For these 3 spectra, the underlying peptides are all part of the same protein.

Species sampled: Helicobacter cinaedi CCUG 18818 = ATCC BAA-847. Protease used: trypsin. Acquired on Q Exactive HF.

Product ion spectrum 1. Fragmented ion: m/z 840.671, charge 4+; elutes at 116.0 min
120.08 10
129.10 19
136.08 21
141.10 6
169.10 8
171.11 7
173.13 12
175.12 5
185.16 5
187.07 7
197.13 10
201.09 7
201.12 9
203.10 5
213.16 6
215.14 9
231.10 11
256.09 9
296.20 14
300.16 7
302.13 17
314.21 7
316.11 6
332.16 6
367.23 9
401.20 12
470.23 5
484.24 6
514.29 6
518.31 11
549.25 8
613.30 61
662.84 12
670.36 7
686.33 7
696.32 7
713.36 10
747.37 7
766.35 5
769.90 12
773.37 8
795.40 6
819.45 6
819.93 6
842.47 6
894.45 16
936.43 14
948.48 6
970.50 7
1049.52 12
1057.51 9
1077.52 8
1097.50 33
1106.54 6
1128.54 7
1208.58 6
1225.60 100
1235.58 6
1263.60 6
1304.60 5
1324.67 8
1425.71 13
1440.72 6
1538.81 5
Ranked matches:
1) LKEDAESYLGESVTEAVITVPAYFNDSQRK	secure
Annotation:
* 120.08 = immonium F
* 129.10 = y1-H2O
* 136.08 = immonium Y
* 141.10 = internal PA-CO
* 169.10 = internal PA
* 171.11 = internal LG
* 173.13 = internal VT-CO
* 185.16 = internal VI-CO
* 187.07 = internal DA
* 197.13 = internal VP
* 201.09 = internal AE
* 201.12 = internal VT
* 203.10 = internal TE-CO
* 213.16 = internal VI
* 215.14 = internal IT
* 231.10 = internal TE
* 296.20 = internal VIT-H2O
* 300.16 = internal LGE
* 302.13 = internal TEA
* 314.21 = internal VIT
* 316.11 = internal EDA
* 332.16 = internal PAY
* 401.20 = internal VTEA
* 518.31 = y4
* 613.30 = y10++
* 662.84 = y11++
* 686.33 = b6
* 713.36 = y12++
* 747.37 = y6
* 769.90 = y13++
* 773.37 = b7
* 894.45 = y7
* 936.43 = b8
* 1049.52 = b9
* 1057.51 = y8
* 1106.54 = b10
* 1128.54 = y9
* 1208.58 = y10-NH3
* 1225.60 = y10
* 1235.58 = b11
* 1304.60 = b12-H2O
* 1324.67 = y11
* 1425.71 = y12
* 1538.81 = y13

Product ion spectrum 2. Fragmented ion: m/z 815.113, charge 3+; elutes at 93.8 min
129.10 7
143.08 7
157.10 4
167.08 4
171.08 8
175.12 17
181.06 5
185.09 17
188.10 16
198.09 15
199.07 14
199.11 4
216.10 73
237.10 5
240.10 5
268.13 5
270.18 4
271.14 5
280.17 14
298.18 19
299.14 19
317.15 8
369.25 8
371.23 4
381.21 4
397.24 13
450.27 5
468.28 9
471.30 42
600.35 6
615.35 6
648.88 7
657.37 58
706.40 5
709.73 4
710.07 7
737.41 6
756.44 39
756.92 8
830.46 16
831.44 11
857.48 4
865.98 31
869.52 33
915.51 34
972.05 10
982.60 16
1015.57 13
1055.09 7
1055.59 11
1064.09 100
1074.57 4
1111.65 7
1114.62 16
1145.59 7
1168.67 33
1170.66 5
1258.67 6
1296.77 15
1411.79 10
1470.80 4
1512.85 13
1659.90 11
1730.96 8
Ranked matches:
1) NTTPSIVAFTDKGEILVGEPAKR	secure
Annotation:
* 129.10 = internal VG-CO
* 157.10 = internal VG
* 167.08 = internal PS-H2O
* 175.12 = y1
* 185.09 = internal PS
* 188.10 = a2
* 198.09 = b2-H2O
* 199.07 = b2-NH3
* 199.11 = internal TP
* 216.10 = b2
* 270.18 = internal LVG
* 280.17 = internal PSI-H2O
* 298.18 = internal PSI
* 299.14 = b3-H2O
* 317.15 = b3
* 371.23 = internal SIVA
* 397.24 = internal PSIV
* 468.28 = internal PSIVA
* 471.30 = y4
* 600.35 = y5
* 615.35 = internal PSIVAF
* 648.88 = y12++
* 657.37 = y6
* 706.40 = y13++
* 709.73 = y20+++
* 710.07 = y20+++ iso1
* 756.44 = y7
* 756.92 = y14++
* 830.46 = y15++
* 865.98 = y16++
* 869.52 = y8
* 915.51 = y17++
* 972.05 = y18++
* 982.60 = y9
* 1015.57 = y19++
* 1055.09 = y20-H2O++
* 1055.59 = y20-NH3++
* 1064.09 = y20++
* 1111.65 = y10
* 1114.62 = y21++
* 1168.67 = y11
* 1296.77 = y12
* 1411.79 = y13
* 1512.85 = y14
* 1659.90 = y15
* 1730.96 = y16

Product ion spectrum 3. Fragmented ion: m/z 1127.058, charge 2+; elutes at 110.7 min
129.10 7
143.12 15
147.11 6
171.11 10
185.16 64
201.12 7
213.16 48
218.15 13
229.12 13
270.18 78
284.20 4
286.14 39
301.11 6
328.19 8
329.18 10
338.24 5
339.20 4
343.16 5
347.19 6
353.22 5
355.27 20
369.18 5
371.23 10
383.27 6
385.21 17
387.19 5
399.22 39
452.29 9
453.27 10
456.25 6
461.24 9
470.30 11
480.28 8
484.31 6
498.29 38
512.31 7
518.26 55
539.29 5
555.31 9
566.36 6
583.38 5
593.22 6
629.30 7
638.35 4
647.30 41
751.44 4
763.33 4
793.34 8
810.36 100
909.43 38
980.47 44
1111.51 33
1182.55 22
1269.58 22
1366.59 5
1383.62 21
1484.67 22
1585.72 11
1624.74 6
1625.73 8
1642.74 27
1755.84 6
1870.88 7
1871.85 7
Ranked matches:
1) VIGIDLGTTNSAMAVYEGNEAK	secure
Annotation:
* 129.10 = y1-H2O
* 143.12 = internal IG-CO
* 147.11 = y1
* 171.11 = internal IG
* 185.16 = a2
* 201.12 = y2-NH3
* 213.16 = b2
* 218.15 = y2
* 229.12 = internal ID
* 270.18 = b3
* 284.20 = internal IGI
* 286.14 = internal GID
* 301.11 = internal EGN
* 329.18 = y3-H2O
* 347.19 = y3
* 355.27 = a4
* 383.27 = b4
* 387.19 = internal DLGT
* 399.22 = internal IGID
* 461.24 = y4
* 470.30 = a5
* 480.28 = b5-H2O
* 498.29 = b5
* 518.26 = y5
* 647.30 = y6
* 751.44 = b8-H2O
* 793.34 = y7-NH3
* 810.36 = y7
* 909.43 = y8
* 980.47 = y9
* 1111.51 = y10
* 1182.55 = y11
* 1269.58 = y12
* 1366.59 = y13-NH3
* 1383.62 = y13
* 1484.67 = y14
* 1585.72 = y15
* 1624.74 = y16-H2O
* 1642.74 = y16
* 1755.84 = y17

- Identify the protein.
  Chaperone protein DnaK (dnaK, A0AAI8MM49).

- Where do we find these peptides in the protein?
  VIGIDLGTTNSAMAVYEGNEAK (4-25), NTTPSIVAFTDKGEILVGEPAKR (34-56), LKEDAESYLGESVTEAVITVPAYFNDSQRK (122-151).

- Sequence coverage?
  75 of its 625 residues (12%).